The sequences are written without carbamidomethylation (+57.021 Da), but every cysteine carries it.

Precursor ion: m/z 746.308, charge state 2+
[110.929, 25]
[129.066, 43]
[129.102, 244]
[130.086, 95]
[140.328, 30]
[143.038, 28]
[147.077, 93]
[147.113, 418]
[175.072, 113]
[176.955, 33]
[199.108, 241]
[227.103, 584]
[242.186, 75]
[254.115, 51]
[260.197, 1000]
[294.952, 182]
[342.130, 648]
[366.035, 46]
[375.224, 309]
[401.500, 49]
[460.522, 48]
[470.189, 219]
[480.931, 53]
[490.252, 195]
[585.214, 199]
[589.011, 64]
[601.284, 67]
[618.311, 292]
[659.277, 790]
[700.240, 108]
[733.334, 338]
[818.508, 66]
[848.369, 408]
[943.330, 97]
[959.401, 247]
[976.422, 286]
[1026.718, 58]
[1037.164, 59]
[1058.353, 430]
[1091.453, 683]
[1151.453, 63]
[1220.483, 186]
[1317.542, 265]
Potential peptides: {"SSPEDQDDQDDIK": "very high, 99%"}
Elemental formula: C58H90N16O30 | Calculated mass: 1490.6009 Da | Explained intensity: 86% | Cleavages seen: 11 of 12 | Protein match: Telomerase-binding protein EST1A (SMG6, Q86US8) | Neutral mass: 1490.601 Da | Order not fixed by the main ion series: none
Ions assigned:
y1	147.11
y2	260.20
y3	375.22
y4	490.25
y5	618.31
y6	733.33
y7	848.37
y8	976.42
y9	1091.45
y10	1220.48
y11	1317.54
y11++	659.28
b2	175.07
y1-H2O	129.10
y1-NH3	130.09
y2-H2O	242.19
y5-NH3	601.28
y8-NH3	959.40
b3-H2O	254.12
a2	147.08
int PE-CO	199.11
int PE	227.10
int PED	342.13
int PEDQ	470.19
int PEDQD	585.21
int PEDQDD	700.24

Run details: The biological source of the sample is Homo sapiens. MS/MS fragmentation: HCD.